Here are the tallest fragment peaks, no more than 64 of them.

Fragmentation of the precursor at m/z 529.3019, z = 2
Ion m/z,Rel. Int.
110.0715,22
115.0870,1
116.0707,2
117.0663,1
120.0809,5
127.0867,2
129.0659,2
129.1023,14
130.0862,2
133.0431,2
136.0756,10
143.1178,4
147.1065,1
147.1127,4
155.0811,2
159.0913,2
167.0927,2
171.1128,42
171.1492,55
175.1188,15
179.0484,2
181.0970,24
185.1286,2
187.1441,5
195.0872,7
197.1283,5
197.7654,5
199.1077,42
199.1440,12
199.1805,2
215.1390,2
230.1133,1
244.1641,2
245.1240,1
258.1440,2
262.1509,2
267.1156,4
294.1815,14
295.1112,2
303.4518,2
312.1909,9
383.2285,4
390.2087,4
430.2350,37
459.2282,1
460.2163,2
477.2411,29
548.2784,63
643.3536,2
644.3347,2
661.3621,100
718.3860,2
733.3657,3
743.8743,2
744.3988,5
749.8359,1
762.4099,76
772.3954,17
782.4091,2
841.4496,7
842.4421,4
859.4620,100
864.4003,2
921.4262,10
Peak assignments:
175.1188 y1
262.1509 y2
390.2087 y3
477.2411 y4
548.2784 y5
661.3621 y6
762.4099 y7
859.4620 y8
430.2350 y8++
199.1440 b2
245.1240 y2-NH3
459.2282 y4-H2O
460.2163 y4-NH3
643.3536 y6-H2O
644.3347 y6-NH3
744.3988 y7-H2O
841.4496 y8-H2O
842.4421 y8-NH3
171.1492 a2
171.1128 int PT-CO
181.0970 int PT-H2O
185.1286 int LA
187.1441 int TL-CO
197.1283 int VP
199.1077 int PT
215.1390 int TL
294.1815 int PTL-H2O
312.1909 int PTL
383.2285 int PTLA
Likeliest peptide: VVPTLASQSR - 99%
Modified residues: none
Calculated mass: 1056.5928 Da
Error: -3.3 ppm
Bond coverage: 8 of 9
Species: Homo sapiens
Observed mass: 1056.589 Da

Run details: The sample under study is from Homo sapiens. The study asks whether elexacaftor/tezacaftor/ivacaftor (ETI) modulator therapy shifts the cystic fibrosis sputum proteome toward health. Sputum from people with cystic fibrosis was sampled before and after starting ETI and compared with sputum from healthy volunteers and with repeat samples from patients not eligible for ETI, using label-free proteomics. Sample details: material: sputum. The digestion used trypsin. Run on Q Exactive HF.